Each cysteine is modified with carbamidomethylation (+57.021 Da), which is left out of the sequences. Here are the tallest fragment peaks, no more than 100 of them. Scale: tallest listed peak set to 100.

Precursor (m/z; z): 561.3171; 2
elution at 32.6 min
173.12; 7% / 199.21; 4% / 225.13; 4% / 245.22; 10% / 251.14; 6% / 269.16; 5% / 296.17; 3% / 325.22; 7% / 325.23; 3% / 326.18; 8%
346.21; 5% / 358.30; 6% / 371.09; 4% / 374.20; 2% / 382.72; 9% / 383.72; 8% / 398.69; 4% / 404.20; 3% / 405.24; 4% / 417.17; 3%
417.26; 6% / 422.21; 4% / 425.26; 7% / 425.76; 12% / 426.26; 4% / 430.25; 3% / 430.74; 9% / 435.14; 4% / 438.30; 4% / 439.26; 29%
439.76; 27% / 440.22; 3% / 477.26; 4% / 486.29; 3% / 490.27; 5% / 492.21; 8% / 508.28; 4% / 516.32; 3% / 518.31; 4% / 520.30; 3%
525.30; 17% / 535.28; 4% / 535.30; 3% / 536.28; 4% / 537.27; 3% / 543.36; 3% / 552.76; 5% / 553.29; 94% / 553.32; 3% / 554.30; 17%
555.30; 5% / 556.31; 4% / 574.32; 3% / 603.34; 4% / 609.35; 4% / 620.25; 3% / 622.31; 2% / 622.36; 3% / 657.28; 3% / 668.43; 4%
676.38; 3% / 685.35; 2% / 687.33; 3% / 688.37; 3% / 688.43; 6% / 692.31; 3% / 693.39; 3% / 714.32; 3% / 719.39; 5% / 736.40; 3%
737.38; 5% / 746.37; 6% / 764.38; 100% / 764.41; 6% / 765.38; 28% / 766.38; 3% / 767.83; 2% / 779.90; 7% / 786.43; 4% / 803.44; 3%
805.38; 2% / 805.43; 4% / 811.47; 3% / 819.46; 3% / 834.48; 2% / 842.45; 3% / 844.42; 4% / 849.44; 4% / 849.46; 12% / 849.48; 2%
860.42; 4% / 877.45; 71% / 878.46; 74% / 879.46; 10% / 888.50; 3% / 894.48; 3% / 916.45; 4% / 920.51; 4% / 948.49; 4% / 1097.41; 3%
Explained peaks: 245.22 (y2+), 296.17 (b3+), 358.30 (y3+), 382.72 (b8++), 422.21 (b5-H2O+), 439.26 (b9++), 525.30 (a6+), 535.28 (b6-H2O+), 553.29 (b6+), 746.37 (b8-H2O+), 764.38 (b8+), 849.46 (a9+), 860.42 (b9-NH3+), 877.45 (b9+)
Potential peptides:
* ASHSGIPNIIL | 0.99
Modified residues: none
Chemical formula: C50H84N14O15
Precursor mass error: -3.9 ppm
Explained intensity: 43%
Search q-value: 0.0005
Taxon: Homo sapiens
Observed mass: 1120.620 Da
Residues the ladder does not order: A1-H3, S4-I6, P7-N8

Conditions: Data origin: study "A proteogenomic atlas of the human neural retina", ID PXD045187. Sample organism: Homo sapiens. Proteolysis was carried out with chymotrypsin. These spectra were measured on timsTOF Pro 2. Fragment masses are of low resolution, good to about 0.5 m/z.